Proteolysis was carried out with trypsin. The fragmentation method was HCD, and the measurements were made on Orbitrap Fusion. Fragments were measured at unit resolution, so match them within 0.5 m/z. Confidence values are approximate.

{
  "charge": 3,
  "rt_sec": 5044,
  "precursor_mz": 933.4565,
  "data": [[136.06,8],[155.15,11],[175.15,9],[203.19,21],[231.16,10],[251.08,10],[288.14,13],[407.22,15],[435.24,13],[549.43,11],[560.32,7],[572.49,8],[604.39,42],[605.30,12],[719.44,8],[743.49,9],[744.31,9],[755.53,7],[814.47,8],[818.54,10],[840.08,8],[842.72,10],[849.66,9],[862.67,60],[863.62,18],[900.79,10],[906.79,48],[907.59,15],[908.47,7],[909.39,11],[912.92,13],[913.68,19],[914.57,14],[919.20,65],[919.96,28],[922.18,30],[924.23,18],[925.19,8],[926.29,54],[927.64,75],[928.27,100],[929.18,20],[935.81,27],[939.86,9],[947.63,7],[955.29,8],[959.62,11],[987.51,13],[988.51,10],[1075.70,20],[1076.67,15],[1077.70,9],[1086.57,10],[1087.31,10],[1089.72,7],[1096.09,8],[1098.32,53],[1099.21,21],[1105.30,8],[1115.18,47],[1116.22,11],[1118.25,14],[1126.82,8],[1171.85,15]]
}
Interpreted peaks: nothing assigned
Possible peptides: no confident match
Measured neutral mass: 2797.348 Da